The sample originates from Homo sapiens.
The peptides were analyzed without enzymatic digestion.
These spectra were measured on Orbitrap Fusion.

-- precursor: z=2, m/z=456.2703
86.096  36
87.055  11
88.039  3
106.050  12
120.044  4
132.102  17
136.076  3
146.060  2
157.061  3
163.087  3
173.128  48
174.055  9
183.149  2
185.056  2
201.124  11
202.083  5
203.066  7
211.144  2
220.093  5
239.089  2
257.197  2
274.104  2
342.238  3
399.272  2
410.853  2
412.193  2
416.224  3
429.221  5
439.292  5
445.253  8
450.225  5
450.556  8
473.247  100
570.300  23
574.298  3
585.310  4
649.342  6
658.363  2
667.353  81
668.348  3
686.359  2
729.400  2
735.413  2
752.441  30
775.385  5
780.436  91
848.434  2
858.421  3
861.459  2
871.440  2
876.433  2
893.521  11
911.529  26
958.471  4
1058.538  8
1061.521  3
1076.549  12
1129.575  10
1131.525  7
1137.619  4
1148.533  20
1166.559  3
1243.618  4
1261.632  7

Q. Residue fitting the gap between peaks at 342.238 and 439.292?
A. The gap is 97.054, which matches proline (P), residue mass 97.053.

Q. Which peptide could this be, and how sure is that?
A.
1. RASTGPPLI - secure

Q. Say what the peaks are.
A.
| m/z | ion |
|---|---|
| 473.247 | b(5) |
| 780.436 | b(8) |
| 667.353 | b(7) |
| 86.096 | imm. L/I |
| 752.441 | a(8) |
| 911.529 | precursor |
| 570.300 | b(6) |
| 132.102 | y(1) |
| 445.253 | a(5) |
| 649.342 | b(7)-H2O |
| 439.292 | y(4) |
| 342.238 | y(3) |
| 416.224 | b(4) |
| 183.149 | internal-PL-CO |
| 211.144 | internal-PL |

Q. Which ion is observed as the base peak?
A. m/z 473.247 is identified as b(5), representing the first 5 residues (RASTG), charge 1+.

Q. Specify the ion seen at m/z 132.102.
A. The peak at m/z 132.102 belongs to y(1), i.e. the last residue (I), charge 1+.

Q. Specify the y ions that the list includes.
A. y1, y3 and y4.

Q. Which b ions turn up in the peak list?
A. b4, b5, b6, b7 and b8.